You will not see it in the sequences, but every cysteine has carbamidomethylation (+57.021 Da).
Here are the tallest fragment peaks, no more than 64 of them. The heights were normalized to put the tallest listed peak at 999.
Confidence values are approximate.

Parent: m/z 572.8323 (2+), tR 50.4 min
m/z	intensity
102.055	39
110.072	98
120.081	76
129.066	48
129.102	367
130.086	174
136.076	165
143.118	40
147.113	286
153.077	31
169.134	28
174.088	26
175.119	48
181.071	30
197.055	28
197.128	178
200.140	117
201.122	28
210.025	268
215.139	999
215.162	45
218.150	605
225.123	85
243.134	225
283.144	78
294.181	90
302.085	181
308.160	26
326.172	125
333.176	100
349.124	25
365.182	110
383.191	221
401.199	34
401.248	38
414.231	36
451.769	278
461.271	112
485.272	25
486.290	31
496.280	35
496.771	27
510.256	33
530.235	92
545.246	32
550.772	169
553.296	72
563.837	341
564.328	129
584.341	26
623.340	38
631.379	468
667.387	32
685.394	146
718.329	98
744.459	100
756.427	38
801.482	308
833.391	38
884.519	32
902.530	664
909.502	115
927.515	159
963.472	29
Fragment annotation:
147.11,y1 +K
218.15,y2 +A
333.18,y3 +D
461.27,y4 +K
631.38,y6 +GL
744.46,y7 +L
801.48,y8 +G
401.25,y8^2
902.53,y9 +T
451.77,y9^2
243.13,b2 +EI
401.20,b4 +TG
927.52,b9
129.10,y1-18
130.09,y1-17
200.14,y2-18
201.12,y2-17
884.52,y9-18
225.12,b2-18
326.17,b3-18
383.19,b4-18
496.28,b5-18
553.30,b6-18
909.50,b9-18
102.06,a1
215.14,a2
414.23,internal GLKD
Call: EITGLGLKDAK [99%]
Formula: C50H89N13O17; Error: +0.1 ppm

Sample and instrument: Sample conditions: organism: Liquorilactobacillus hordei; strain: TMW 1.1822; material: whole culture cells; treatment: none (single culture); time: 10 hour; medium: water kefir medium. Digested with trypsin. These are HCD spectra acquired on Q Exactive HF.